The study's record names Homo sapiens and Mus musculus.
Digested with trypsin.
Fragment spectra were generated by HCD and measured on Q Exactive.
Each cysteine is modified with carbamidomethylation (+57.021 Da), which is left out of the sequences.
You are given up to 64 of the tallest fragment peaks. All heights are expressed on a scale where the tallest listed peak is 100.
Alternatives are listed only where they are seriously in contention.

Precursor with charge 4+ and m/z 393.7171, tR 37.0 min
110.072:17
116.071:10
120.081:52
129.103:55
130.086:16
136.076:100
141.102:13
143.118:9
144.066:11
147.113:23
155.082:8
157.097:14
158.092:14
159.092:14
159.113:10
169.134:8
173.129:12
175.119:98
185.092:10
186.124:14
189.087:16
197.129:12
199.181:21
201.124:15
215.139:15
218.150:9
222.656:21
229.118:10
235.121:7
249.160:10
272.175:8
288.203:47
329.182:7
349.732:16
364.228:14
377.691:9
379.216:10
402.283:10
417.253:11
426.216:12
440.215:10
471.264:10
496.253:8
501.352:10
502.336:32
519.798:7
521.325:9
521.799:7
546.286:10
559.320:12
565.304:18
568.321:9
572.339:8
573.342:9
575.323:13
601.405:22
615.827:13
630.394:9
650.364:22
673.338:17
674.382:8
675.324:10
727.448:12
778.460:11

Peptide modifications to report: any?
No.

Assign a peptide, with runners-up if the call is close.
LLDTSTYKEAFRK - 99%

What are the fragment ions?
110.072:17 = unassigned
116.071:10 = unassigned
120.081:52 = imm F
129.103:55 = y1-H2O
130.086:16 = y1-NH3
136.076:100 = imm Y
141.102:13 = unassigned
143.118:9 = unassigned
144.066:11 = unassigned
147.113:23 = y1
155.082:8 = unassigned
157.097:14 = unassigned
158.092:14 = unassigned
159.092:14 = unassigned
159.113:10 = unassigned
169.134:8 = unassigned
173.129:12 = unassigned
175.119:98 = unassigned
185.092:10 = unassigned
186.124:14 = unassigned
189.087:16 = unassigned
197.129:12 = unassigned
199.181:21 = a2
201.124:15 = unassigned
215.139:15 = unassigned
218.150:9 = unassigned
222.656:21 = unassigned
229.118:10 = unassigned
235.121:7 = unassigned
249.160:10 = unassigned
272.175:8 = unassigned
288.203:47 = unassigned
329.182:7 = int KEA
349.732:16 = unassigned
364.228:14 = unassigned
377.691:9 = unassigned
379.216:10 = unassigned
402.283:10 = unassigned
417.253:11 = unassigned
426.216:12 = unassigned
440.215:10 = unassigned
471.264:10 = y7²⁺
496.253:8 = unassigned
501.352:10 = unassigned
502.336:32 = unassigned
519.798:7 = unassigned
521.325:9 = y4
521.799:7 = unassigned
546.286:10 = unassigned
559.320:12 = unassigned
565.304:18 = y9²⁺
568.321:9 = unassigned
572.339:8 = unassigned
573.342:9 = unassigned
575.323:13 = unassigned
601.405:22 = unassigned
615.827:13 = y10²⁺
630.394:9 = unassigned
650.364:22 = y5
673.338:17 = y11²⁺
674.382:8 = unassigned
675.324:10 = unassigned
727.448:12 = unassigned
778.460:11 = y6

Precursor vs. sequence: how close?
The theoretical m/z is 393.7162, which gives an error of +2.4 ppm.